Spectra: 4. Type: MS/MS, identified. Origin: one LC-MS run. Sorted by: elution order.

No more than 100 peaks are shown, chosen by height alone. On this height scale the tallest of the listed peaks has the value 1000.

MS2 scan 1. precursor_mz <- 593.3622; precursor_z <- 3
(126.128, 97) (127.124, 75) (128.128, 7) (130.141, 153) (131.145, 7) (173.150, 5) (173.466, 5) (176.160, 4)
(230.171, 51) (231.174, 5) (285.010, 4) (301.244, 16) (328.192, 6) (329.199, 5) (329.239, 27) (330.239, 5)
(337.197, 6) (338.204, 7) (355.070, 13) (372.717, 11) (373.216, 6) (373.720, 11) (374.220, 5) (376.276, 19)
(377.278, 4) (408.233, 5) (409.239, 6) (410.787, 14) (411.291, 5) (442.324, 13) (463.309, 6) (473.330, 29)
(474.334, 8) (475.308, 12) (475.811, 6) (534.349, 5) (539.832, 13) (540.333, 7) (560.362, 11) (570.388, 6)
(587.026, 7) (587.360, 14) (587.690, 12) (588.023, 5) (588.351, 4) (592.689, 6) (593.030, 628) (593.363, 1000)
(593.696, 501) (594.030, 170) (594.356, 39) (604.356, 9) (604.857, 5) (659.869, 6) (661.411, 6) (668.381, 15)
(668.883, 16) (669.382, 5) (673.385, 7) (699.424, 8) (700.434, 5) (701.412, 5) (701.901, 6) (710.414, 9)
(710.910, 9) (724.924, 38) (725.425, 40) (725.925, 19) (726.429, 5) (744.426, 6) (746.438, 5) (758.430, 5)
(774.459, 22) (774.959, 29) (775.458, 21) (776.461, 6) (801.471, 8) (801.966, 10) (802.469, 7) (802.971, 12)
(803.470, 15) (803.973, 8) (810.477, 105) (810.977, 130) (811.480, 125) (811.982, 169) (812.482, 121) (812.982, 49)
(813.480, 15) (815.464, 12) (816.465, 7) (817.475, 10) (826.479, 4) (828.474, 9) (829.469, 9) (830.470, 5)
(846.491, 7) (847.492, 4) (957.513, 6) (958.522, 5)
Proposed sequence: [TMT6plex]-VIQEEESK[TMT6plex]K[TMT6plex] isolated at M+1 (99%)
Elemental formula: C70[13C]12H140N15[15N]3O24; Bonds covered: 7 of 8; Order not shown by the fragments: S7-K8
Assigned peaks: tag reporter = 126.128; tag reporter = 127.124; tag reporter = 128.128; tag reporter = 130.141; tag reporter = 131.145; intact tag = 230.171; intact tag iso1 = 231.174; a1 = 301.244; b1 = 329.239; b1 iso1 = 330.239; y1 = 376.276; y1 iso1 = 377.278; y3 2+ = 410.787; y3 2+ iso1 = 411.291; b2 = 442.324; y4 2+ = 475.308; y4 2+ iso1 = 475.811; y5 2+ = 539.832; y5 2+ iso1 = 540.333; b3 = 570.388; parent-H2O 3+ = 587.026; parent-NH3 3+ = 587.360; parent-NH3 3+ iso1 = 587.690; parent-NH3 3+ iso2 = 588.023; parent 3+ = 593.030; parent 3+ iso1 = 593.363; parent 3+ iso2 = 593.696; parent 3+ iso3 = 594.030; y6 2+ = 604.356; y6 2+ iso1 = 604.857; y7-NH3 2+ = 659.869; y7 2+ = 668.381; y7 2+ iso1 = 668.883; y7 2+ iso2 = 669.382; b4 = 699.424; b4 iso1 = 700.434; b8 2+ = 701.412; y8 2+ = 724.924; y8 2+ iso1 = 725.425; y8 2+ iso2 = 725.925; y8 2+ iso3 = 726.429; b5 = 828.474; b6 = 957.513; b6 iso1 = 958.522

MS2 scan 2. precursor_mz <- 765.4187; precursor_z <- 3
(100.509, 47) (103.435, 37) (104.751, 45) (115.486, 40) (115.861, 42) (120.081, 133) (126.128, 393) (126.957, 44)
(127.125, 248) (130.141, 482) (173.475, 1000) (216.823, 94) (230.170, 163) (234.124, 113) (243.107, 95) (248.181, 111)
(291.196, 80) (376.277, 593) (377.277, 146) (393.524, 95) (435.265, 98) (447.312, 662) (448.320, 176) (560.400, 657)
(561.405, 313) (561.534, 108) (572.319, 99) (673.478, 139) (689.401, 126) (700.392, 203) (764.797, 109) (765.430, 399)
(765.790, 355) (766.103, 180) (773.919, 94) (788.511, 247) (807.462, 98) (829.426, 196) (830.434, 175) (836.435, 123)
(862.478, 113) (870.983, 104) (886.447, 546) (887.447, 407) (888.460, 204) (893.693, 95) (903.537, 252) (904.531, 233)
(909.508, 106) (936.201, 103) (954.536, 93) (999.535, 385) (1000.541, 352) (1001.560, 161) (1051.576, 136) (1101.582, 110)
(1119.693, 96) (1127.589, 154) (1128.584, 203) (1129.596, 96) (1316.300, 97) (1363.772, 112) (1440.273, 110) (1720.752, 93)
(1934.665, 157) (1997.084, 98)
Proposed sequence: [TMT6plex]-VENQEGIQNFDDILAK[TMT6plex] isolated at M+3 (99%)
Elemental formula: C95[13C]8H165N23[15N]2O33; Bonds covered: 12 of 15; Order not shown by the fragments: V1-N3, N9-F10
Assigned peaks: imm. F = 120.081; tag reporter = 126.128; tag reporter = 127.125; tag reporter = 130.141; intact tag = 230.170; int NQ = 243.107; y1 = 376.277; y1 iso1 = 377.277; y2 = 447.312; y2 iso1 = 448.320; y3 = 560.400; y3 iso1 = 561.405; b3 = 572.319; y4 = 673.478; b4 = 700.392; y5 = 788.511; b5 = 829.426; b5 iso1 = 830.434; b6 = 886.447; b6 iso1 = 887.447; y6 = 903.537; b7 = 999.535; b7 iso1 = 1000.541; b8 = 1127.589; b8 iso1 = 1128.584; b8 iso2 = 1129.596

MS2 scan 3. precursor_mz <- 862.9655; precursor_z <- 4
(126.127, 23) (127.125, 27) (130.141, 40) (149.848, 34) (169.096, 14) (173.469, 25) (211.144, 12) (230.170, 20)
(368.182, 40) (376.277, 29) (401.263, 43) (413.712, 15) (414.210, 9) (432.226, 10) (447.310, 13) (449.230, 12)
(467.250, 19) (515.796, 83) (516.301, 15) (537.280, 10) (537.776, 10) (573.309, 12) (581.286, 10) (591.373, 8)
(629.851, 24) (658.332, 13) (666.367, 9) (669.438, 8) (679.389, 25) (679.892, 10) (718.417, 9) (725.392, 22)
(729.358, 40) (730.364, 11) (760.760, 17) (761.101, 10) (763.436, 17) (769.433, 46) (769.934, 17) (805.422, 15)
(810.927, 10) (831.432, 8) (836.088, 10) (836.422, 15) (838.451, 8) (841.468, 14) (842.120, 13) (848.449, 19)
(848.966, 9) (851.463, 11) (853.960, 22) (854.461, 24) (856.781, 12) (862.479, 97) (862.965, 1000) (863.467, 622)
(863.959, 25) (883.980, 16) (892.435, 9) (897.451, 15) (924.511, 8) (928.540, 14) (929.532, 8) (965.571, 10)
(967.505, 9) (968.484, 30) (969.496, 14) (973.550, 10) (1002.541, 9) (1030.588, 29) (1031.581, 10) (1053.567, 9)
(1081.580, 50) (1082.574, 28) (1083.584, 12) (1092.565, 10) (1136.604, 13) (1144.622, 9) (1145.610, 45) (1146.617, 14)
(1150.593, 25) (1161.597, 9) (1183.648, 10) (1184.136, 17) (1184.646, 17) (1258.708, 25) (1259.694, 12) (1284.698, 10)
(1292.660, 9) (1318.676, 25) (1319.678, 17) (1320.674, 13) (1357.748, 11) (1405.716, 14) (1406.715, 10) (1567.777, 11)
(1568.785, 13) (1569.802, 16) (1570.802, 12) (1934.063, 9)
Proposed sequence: [TMT6plex]-SDPEAPAALPPPSVTAIVVSPAPEQAPGEAPVR isolated at M+2 (90%)
Elemental formula: C151[13C]4H249N38[15N]O49; Bonds covered: 10 of 32; Order not shown by the fragments: S1-D2, P3-E4, P6-A7, P10-V19, P21-A22, P23-A26, P27-R33
Assigned peaks: tag reporter = 126.127; tag reporter = 127.125; tag reporter = 130.141; intact tag = 230.170; b2 = 432.226; b4 = 658.332; y7 = 725.392; b5 = 729.358; b5 iso1 = 730.364; b7 = 897.451; b8 = 968.484; b8 iso1 = 969.496; b9 = 1081.580; b9 iso1 = 1082.574; b9 iso2 = 1083.584; y11 = 1150.593; y24 2+ = 1183.648; y13 = 1318.676; y13 iso1 = 1319.678; y13 iso2 = 1320.674; y14 = 1405.716; y14 iso1 = 1406.715

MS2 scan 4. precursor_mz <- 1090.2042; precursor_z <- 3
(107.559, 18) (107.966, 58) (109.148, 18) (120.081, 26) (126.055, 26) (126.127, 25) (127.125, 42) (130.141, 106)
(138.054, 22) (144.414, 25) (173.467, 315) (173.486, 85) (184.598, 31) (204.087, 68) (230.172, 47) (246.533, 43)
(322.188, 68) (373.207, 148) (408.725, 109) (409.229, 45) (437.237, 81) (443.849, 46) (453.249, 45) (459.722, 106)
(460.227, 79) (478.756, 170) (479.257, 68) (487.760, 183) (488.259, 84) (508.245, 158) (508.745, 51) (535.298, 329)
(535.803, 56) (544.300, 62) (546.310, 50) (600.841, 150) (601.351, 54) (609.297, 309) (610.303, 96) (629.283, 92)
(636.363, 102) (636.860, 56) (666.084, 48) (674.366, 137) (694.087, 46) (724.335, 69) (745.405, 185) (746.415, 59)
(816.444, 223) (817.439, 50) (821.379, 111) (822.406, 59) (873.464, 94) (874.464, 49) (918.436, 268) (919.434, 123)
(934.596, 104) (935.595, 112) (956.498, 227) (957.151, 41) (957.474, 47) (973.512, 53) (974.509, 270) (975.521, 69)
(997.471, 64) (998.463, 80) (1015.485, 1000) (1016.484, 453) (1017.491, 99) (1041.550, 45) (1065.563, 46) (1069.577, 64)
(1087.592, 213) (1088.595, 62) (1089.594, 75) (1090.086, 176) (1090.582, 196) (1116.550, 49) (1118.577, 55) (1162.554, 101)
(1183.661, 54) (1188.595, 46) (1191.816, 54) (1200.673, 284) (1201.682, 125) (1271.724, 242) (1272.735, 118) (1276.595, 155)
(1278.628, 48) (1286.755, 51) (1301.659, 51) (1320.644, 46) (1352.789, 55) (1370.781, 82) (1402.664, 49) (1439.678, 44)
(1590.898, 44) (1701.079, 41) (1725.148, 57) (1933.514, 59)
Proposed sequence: [TMT6plex]-GTSAQAAGTLLAVDDDLYNFPPPDGTEFR isolated at M+1 (99%)
Elemental formula: C142[13C]4H220N35[15N]O49; Bonds covered: 19 of 28; Order not shown by the fragments: G1-A4, D14-L17, G25-E27, F28-R29
Assigned peaks: imm. F = 120.081; tag reporter = 126.127; tag reporter = 127.125; tag reporter = 130.141; intact tag = 230.172; y2 = 322.188; y8 2+ = 459.722; y8 2+ iso1 = 460.227; y9 2+ = 508.245; y9 2+ iso1 = 508.745; b4 = 546.310; y5 = 609.297; y5 iso1 = 610.303; b5 = 674.366; y6 = 724.335; b6 = 745.405; b6 iso1 = 746.415; b7 = 816.444; y7 = 821.379; b8 = 873.464; b8 iso1 = 874.464; y8 = 918.436; y8 iso1 = 919.434; b9-H2O = 956.498; b9 = 974.509; b9 iso1 = 975.521; y9-H2O = 997.471; y9-NH3 = 998.463; y9 = 1015.485; y9 iso1 = 1016.484; y9 iso2 = 1017.491; b10-H2O = 1069.577; b10 = 1087.592; b10 iso1 = 1088.595; b10 iso2 = 1089.594; y10 = 1162.554; b11-NH3 = 1183.661; b11 = 1200.673; b11 iso1 = 1201.682; b12 = 1271.724; b12 iso1 = 1272.735; y11 = 1276.595; b13-H2O = 1352.789; b13 = 1370.781; y12 = 1439.678

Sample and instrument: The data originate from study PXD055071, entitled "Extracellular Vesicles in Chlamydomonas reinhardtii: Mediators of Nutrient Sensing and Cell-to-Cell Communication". The sample was sourced from Chlamydomonas reinhardtii. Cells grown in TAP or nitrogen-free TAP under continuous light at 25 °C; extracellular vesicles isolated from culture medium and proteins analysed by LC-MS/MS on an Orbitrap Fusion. The sample: material: extracellular vesicles from culture medium. Protease: trypsin. Spectra were recorded on Orbitrap Fusion using HCD fragmentation.